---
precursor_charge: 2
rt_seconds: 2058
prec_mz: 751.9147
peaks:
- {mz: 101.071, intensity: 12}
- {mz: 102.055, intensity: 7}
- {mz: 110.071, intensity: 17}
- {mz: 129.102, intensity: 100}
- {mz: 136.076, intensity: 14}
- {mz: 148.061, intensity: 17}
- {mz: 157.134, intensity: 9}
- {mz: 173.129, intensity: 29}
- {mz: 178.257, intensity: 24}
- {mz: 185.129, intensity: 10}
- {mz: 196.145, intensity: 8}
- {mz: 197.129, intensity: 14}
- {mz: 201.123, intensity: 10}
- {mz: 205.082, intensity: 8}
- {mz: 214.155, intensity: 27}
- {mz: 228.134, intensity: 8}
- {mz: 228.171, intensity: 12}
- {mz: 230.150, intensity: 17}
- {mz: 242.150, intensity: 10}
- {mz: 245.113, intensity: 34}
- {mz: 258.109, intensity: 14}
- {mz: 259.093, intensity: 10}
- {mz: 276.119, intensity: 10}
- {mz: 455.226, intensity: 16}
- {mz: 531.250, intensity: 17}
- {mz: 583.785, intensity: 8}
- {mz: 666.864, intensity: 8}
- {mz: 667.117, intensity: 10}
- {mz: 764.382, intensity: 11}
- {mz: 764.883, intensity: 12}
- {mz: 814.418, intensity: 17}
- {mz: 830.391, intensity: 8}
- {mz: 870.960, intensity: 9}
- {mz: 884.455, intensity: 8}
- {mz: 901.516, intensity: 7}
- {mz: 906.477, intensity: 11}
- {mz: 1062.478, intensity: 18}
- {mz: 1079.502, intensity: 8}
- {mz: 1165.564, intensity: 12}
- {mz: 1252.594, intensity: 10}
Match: AIKPTYQVLNVQE, 90%
Protein's organism: Homo sapiens
Measured neutral mass: 1501.815 Da
Stretches of unproven order: A1-I2, K3-V8, L9-V11
Assignments:
148.06 → y(1)+
276.12 → y(2)+
185.13 → b(2)+
901.52 → b(8)+
258.11 → y(2)-H2O+
259.09 → y(2)-NH3+
157.13 → a(2)+
101.07 → Imm-Q
102.06 → Imm-E
136.08 → Imm-Y

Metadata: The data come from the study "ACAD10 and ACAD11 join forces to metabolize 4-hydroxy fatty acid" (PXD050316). Organism(s): Homo sapiens. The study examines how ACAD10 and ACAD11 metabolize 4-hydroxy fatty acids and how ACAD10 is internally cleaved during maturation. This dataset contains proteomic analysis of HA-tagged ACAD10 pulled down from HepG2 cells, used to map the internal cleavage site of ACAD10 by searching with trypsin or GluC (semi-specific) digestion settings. Sample details: material: cell lysate affinity pull-down; extract: anti-HA pull-down. Protein cleavage by Glu-C. Spectra from Orbitrap Fusion Lumos, fragmentation method HCD.